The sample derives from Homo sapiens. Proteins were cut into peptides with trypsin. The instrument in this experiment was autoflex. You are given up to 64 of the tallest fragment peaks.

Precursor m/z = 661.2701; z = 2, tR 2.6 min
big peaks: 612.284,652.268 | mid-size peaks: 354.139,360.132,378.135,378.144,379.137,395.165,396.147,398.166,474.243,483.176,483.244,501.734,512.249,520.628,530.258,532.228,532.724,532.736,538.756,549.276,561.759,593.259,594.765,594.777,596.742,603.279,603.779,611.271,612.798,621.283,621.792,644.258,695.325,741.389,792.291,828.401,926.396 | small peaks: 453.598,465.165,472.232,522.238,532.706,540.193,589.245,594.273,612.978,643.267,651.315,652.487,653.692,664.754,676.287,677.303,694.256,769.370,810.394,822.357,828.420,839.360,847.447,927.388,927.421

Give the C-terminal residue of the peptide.
Residue: arginine (R).

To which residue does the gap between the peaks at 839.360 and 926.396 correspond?
The step is 87.036; serine (S) has residue mass 87.032 and matches it.

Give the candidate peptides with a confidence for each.
1. EEHSKT[Phospho]PEER (99%)

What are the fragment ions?
m/z 530.258: y4+
m/z 839.360: y6+
m/z 926.396: y7+
m/z 532.228: y8++
m/z 596.742: y9++
m/z 396.147: b3+
m/z 483.176: b4+
m/z 611.271: b5+
m/z 792.291: b6+
m/z 512.249: y4-H2O+
m/z 694.256: y5-NH3+
m/z 741.389: y6-H3PO4+
m/z 828.420: y7-H3PO4+
m/z 483.244: y8-H3PO4++
m/z 378.144: b3-H2O+
m/z 465.165: b4-H2O+
m/z 593.259: b5-H2O+
m/z 612.284: precursor-H3PO4++
m/z 652.268: precursor-H2O++
m/z 354.139: internal EHS

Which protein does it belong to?
182 kDa tankyrase-1-binding protein (TNKS1BP1, Q9C0C2), residues 234 to 243.

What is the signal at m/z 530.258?
m/z 530.258 is labelled y4+, which refers to the last 4 residues (PEER), charge 1+.